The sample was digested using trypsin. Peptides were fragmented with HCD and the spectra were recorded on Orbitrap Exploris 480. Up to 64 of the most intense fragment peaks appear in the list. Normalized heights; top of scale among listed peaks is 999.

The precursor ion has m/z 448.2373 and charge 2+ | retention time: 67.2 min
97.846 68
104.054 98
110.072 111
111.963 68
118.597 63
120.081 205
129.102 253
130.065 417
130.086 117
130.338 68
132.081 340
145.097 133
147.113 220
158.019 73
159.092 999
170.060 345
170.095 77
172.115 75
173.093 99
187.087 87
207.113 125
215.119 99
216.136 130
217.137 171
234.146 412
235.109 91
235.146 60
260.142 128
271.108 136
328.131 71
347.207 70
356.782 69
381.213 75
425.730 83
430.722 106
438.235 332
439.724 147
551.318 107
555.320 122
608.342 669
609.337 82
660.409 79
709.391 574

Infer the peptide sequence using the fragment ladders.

For the precursor at m/z 448.2373 in charge state 2+, the neutral mass is 894.460 Da.

y series, read from the C-terminus, starting from water plus a proton (19.018):
y1 147.113: +128.095 = K
y2 234.146: +87.033 = S
y3 381.213: +147.067 = F
y4 438.235: +57.022 = G
y5 551.318: +113.083 = L/I
y6 608.342: +57.024 = G
y7 709.391: +101.049 = T
Between the last y ion and the whole peptide (MH+): 186.08 = W

Sequence matched: WTGIGFSK (theoretical mass 894.460 Da). Note that the steps do not separate L from I.

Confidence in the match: 0.99
Fragment ions: 159.092 immonium W, 608.342 y6+, 709.391 y7+, 234.146 y2+, 438.235 y4+, 129.102 y1-H2O+, 147.113 y1+, 120.081 immonium F, 439.724 prec-NH3++, 216.136 y2-H2O+, 260.142 a2+, 207.113 internal FS-CO, 130.086 y1-NH3+, 551.318 y5+, 235.109 internal FS, 381.213 y3+